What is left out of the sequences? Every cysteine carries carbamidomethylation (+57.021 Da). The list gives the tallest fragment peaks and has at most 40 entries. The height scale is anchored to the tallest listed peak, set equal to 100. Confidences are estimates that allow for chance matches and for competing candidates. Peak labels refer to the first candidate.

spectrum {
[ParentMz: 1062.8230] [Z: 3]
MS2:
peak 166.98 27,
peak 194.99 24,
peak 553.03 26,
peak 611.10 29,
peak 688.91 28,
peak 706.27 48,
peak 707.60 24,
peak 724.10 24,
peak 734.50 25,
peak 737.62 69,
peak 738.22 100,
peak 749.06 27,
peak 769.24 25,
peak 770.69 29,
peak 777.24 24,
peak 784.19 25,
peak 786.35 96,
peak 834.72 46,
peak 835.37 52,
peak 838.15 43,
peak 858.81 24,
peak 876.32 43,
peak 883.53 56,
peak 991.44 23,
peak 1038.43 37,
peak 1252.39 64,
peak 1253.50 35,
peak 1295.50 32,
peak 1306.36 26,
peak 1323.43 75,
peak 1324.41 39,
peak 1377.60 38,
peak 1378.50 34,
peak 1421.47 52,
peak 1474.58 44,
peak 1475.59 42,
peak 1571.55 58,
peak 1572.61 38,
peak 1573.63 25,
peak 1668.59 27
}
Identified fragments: none
Possible peptides: no peptide assigned

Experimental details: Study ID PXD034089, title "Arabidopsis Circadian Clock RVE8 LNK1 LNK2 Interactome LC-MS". The sample analysed here came from Arabidopsis thaliana. 5 g seedling tissue; anti-FLAG IP then His/NTA purification (HFC baits) or GFP-TRAP (COR27/28); on-bead trypsin digestion, C18 cleanup; 2 h gradient on 75 µm x 50 cm PepMap C18, Orbitrap Fusion Lumos DDA with HCD/ion trap MS2. Conditions of this sample: material: seedlings; medium: half-strength Murashige and Skoog agar with 1% sucrose; setting: 12 h light:12 h dark, 22 °C; treatment: LNK2-HFC bait; genotype: LNK2-HFC in lnk quadruple mutant; time: ZT9. Source instrument: Orbitrap Fusion Lumos. Expect fragment mass errors of up to 0.5 m/z.